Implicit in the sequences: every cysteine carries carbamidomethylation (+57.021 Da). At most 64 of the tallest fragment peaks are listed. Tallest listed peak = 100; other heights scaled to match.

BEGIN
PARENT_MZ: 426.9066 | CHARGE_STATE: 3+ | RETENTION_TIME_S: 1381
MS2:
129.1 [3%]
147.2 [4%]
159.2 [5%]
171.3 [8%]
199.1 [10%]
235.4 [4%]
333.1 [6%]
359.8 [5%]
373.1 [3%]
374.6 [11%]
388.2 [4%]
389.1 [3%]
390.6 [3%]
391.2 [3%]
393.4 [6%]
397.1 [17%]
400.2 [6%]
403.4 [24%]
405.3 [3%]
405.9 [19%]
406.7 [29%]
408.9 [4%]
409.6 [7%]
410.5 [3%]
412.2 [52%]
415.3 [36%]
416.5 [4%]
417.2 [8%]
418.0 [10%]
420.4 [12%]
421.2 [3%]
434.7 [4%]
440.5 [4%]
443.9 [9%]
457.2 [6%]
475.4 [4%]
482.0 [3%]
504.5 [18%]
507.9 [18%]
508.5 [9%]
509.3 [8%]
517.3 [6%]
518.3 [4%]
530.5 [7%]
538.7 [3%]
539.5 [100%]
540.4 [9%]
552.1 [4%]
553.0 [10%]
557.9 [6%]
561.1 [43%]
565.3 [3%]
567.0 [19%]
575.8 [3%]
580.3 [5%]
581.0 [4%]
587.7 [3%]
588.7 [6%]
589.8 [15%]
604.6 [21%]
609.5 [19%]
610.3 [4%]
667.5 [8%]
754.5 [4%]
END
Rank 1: TGLAGSKPFSSVK, firm
Modifications: none
Mass error: +0.0 ppm
From protein: Pleckstrin homology domain containing, family A member 5 (Plekha5, E9Q6H8)
Protein positions: 887-899
Protein's organism: Mus musculus
Specificity: one end was not made by the enzyme
Interpreted peaks: y1 147.2 | y4 420.4 | y7++ 397.1 | y10++ 504.5 | y11++ 561.1 | y11+++ 374.6 | y12++ 589.8 | b2 159.2 | b5 400.2 | b11++ 517.3 | b12++ 567.0 | b11-H2O++ 508.5

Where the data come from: organism=Mus musculus. The sample: strain: C57BL/6J; material: soleus muscle; treatment: hypergravity. Peptides were generated by digestion with trypsin. The data come from LTQ Orbitrap Elite. Expect fragment mass errors of up to 0.5 m/z.